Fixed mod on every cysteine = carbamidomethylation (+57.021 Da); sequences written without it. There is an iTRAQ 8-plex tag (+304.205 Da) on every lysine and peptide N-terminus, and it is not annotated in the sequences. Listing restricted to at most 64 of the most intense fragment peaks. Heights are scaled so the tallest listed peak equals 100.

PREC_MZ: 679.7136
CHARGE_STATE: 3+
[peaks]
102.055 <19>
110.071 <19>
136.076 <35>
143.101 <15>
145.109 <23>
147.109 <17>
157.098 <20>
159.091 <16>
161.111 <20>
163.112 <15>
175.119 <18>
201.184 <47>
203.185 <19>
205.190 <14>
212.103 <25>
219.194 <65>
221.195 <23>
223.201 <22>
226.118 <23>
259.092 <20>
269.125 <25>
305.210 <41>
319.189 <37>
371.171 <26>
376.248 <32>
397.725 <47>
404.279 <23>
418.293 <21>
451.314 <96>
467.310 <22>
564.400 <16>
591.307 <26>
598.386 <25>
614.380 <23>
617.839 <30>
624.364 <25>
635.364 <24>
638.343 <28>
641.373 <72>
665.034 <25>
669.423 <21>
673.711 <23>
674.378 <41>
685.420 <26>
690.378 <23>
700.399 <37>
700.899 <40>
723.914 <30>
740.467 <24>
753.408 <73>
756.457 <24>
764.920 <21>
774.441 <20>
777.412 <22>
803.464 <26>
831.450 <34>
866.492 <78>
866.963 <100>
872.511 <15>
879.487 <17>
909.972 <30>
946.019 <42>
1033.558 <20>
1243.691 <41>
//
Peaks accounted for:
  102.055 E immonium
  305.210 tag ion
  376.248 b1
  397.725 b4^2
  591.307 y5
  617.839 b8^2
  638.343 b3
  673.711 precursor-H2O^3
  674.378 b9^2
  690.378 y6
  700.399 y12^2
  700.899 y12^2 iso1
  723.914 b10^2
  774.441 b11^2
  777.412 b4-NH3
  803.464 y7
  831.450 y14^2
  1033.558 y9
  1243.691 y11
Best hit: AFDRPITELVTLSRD (99%)
PTMs: only the fixed ones
Formula: C83[13C]7H149N24[15N]O28
Monoisotopic mass: 2036.1209 Da
Bond coverage: 8 of 14
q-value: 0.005
Protein: Uncharacterized protein (PHATRDRAFT_44488, B7FUA4)
Precursor neutral mass: 2036.119 Da
Order not shown by the fragments: F2-D3, P5-I6, T7-E8, L12-D15

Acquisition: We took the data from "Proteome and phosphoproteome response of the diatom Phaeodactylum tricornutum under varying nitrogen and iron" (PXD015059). The biological material was derived from Phaeodactylum tricornutum. The sample: material: cells. Digestion: trypsin. The instrument was LTQ Orbitrap Velos.